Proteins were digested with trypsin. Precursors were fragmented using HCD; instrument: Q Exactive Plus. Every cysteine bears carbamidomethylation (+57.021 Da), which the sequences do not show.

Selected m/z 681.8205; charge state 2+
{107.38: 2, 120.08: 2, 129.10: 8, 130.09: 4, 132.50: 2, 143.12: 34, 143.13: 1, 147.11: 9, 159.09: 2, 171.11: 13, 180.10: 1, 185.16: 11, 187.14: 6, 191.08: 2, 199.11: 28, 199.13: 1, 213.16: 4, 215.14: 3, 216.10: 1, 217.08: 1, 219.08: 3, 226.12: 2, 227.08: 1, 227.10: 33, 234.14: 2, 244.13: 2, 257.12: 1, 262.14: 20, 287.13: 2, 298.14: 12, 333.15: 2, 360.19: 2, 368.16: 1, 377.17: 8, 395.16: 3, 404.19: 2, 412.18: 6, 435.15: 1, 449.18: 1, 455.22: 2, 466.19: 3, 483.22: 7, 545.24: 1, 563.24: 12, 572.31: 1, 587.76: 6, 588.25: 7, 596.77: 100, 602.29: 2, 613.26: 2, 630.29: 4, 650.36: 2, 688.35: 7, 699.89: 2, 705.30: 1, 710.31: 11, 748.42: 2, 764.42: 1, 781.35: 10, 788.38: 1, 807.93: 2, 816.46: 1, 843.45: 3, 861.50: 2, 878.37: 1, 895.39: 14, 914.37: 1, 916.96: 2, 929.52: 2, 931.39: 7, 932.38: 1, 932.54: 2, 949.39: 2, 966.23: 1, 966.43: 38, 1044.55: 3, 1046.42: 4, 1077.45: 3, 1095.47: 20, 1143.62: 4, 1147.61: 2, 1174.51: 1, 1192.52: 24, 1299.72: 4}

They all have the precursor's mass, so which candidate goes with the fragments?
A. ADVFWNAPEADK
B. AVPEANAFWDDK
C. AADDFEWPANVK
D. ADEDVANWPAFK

Chosen: B (AVPEANAFWDDK). Matched b and y ions stand at 2 for A, 12 for B, 3 for C and 1 for D.

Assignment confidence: 99%
Fragment assignments: 147.11 is y_1; 262.14 is y_2; 377.17 is y_3; 563.24 is y_4; 710.31 is y_5; 781.35 is y_6; 895.39 is y_7; 966.43 is y_8; 1095.47 is y_9; 1192.52 is y_10; 596.77 is y_10++; 171.11 is b_2; 129.10 is y_1-H2O; 130.09 is y_1-NH3; 244.13 is y_2-H2O; 545.24 is y_4-H2O; 878.37 is y_7-NH3; 1174.51 is y_10-H2O; 587.76 is y_10-H2O++; 588.25 is y_10-NH3++; 143.12 is a_2; 199.11 is int(PE-CO); 227.10 is int(PE); 257.12 is int(ANA); 298.14 is int(PEA); 333.15 is int(NAF); 404.19 is int(ANAF); 412.18 is int(PEAN); 449.18 is int(FWD); 483.22 is int(PEANA); 630.29 is int(PEANAF); 120.08 is Imm-F; 159.09 is Imm-W